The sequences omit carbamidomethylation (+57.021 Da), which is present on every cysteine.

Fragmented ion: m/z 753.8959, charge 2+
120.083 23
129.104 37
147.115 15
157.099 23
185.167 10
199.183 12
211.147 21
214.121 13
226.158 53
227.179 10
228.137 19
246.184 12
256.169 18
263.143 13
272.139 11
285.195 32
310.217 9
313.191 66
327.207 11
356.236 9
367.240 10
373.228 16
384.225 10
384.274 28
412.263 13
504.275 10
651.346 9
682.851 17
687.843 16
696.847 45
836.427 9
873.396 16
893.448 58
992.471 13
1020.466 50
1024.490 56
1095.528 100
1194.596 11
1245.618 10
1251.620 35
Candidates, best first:
1. VGVGVAMGNAFEEVK | very high
Chemical formula: C66H107N17O21S | Calculated monoisotopic mass: 1505.7548 Da | Cleavages seen: 11 of 14 | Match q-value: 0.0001 | Protein: Cof-type HAD-IIB family hydrolase (RAK27_16610, A0AAW9K9L6) | Protein's organism: Carnobacterium maltaromaticum | Order not shown by the fragments: V1-G2, N9-A10
Annotated peaks: y(10) at 1095.528, b(4) at 313.191, y(8) at 893.448, y(9) at 1024.490, a(2) at 129.104, y(12) at 1251.620, a(4) at 285.195, b(2) at 157.099, immonium F at 120.083, internal GVA at 228.137, b(3) at 256.169, y(1) at 147.115, internal GVG at 214.121, b(5) at 412.263, y(2) at 246.184, internal VGVA at 327.207, y(11) at 1194.596, y(4) at 504.275, y(7) at 836.427, y(5) at 651.346

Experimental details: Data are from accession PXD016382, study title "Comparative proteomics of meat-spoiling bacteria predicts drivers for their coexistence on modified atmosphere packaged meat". Sample conditions: material: bacterial cells; medium: meat simulation medium; time: exponential growth phase. Digestion of the proteins employed trypsin. Mass spectrometer: Q Exactive HF-X. Fragmentation method: HCD.